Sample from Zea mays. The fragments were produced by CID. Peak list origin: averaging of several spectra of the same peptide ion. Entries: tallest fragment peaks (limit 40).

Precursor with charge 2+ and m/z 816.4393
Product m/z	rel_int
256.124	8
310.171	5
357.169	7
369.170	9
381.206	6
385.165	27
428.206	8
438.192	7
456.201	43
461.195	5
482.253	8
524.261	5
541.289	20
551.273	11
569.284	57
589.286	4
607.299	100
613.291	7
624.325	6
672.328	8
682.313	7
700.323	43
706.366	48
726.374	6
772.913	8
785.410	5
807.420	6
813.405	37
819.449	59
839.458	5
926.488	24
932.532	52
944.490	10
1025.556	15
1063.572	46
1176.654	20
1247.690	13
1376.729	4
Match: SPAEALMILVPEAYK (prob. 99%)
Molecular formula: C75H122N16O22S
Calculated monoisotopic mass: 1630.8640 Da
Matched intensity: 96%
Backbone bonds with an ion: 11 of 14
Order taken from the database: P2-A3, P11-E12, Y14-K15
Matched peaks: 256.12: b3; 310.17: y2; 357.17: a4; 369.17: internal PAEA; 381.21: y3; 385.17: b4; 428.21: a5; 438.19: b5-H2O; 456.20: b5; 461.20: internal PEAY; 482.25: internal PAEAL; 541.29: a6; 551.27: b6-H2O; 569.28: b6; 589.29: y5-H2O; 607.30: y5; 613.29: internal PAEALM; 672.33: a7; 682.31: b7-H2O; 700.32: b7; 706.37: y6; 772.91: y14 2+; 785.41: a8; 807.42: p-H2O 2+; 813.41: b8; 819.45: y7; 926.49: b9; 932.53: y8; 1025.56: b10; 1063.57: y9; 1176.65: y10; 1247.69: y11; 1376.73: y12